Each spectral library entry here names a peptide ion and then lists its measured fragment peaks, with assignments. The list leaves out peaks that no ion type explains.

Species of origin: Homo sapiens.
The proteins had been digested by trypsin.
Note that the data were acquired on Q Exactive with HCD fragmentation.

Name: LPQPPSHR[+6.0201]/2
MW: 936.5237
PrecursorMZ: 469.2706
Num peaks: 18
101.072 17 Imm-Q
110.072 14 Imm-H
181.140 18 y1
183.150 9 a2
198.124 8 int PQ-CO
211.144 10 b2
225.098 5 int SH
226.120 37 int PQ
300.173 15 y5²⁺
321.194 7 b3-H2O
355.194 13 y6-H2O²⁺
355.691 8 y6-NH3²⁺
412.728 11 y7²⁺
502.283 13 y4
599.337 100 y5
710.375 8 y6-NH3
727.392 13 y6
824.450 5 y7
Posterior probability: 0.99

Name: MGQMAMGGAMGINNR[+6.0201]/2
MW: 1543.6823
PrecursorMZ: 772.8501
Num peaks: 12
101.072 49 Imm-Q
104.054 26 Imm-M
181.140 24 y1
317.127 69 b3
579.328 17 y5
710.370 21 y6
781.405 17 y7
838.427 25 y8
895.453 68 y9
1026.494 100 y10
1097.536 62 y11
1228.561 33 y12
Posterior probability: 0.99

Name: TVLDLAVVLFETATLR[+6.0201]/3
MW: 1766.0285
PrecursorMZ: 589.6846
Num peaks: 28
120.081 96 Imm-F
173.129 100 a2
181.139 29 y1
201.124 47 b2
229.119 12 int LD
249.125 18 int FE-CO
270.180 10 int AVV
277.117 11 int FE
300.155 12 int DLA
342.202 10 int LDL
395.270 25 y3
399.224 24 int DLAV
413.236 19 y7-H2O²⁺
466.307 26 y4
524.307 9 b5-H2O
542.317 16 b5
567.357 92 y5
595.342 32 b6-H2O
613.358 18 b6
678.386 21 y6-H2O
694.414 21 b7-H2O
696.399 88 y6
712.415 21 b7
811.488 10 b8
825.464 10 y7-H2O
843.465 96 y7
956.555 42 y8
1055.613 27 y9
Posterior probability: 0.99

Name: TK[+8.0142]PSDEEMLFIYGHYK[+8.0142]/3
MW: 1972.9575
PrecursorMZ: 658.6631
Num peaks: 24
102.056 7 Imm-E
104.054 12 Imm-M
110.072 21 Imm-H
120.081 48 Imm-F
136.076 21 Imm-Y
137.117 100 y1-H2O
155.128 11 y1
220.156 8 b2-H2O
238.166 15 b2
300.121 9 int PSD
318.191 10 y2
358.154 13 int YGH
429.165 12 int PSDE
455.252 7 y3
512.272 14 y4
558.210 13 int PSDEE
675.336 38 y5
689.244 9 int PSDEEM
788.417 24 y6
795.362 8 b7
868.911 9 y14²⁺
926.412 10 b8
935.493 29 y7
1048.571 11 y8
Posterior probability: 0.99

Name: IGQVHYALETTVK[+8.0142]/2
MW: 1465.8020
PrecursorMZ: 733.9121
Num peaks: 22
101.072 76 Imm-Q
110.072 71 Imm-H
136.076 85 Imm-Y
137.117 41 y1-H2O
155.127 86 y1
171.113 27 b2
237.135 40 int VH
254.197 45 y2
299.173 100 b3
456.291 23 y4
507.306 41 a5
535.299 87 b5
677.369 36 y12²⁺
677.870 44 y12²⁺ isotope
698.357 21 b6
769.448 26 y7
882.491 23 b8
932.520 83 y8
1011.516 25 b9
1069.564 77 y9
1168.635 32 y10
1195.594 34 b11-H2O
Posterior probability: 0.99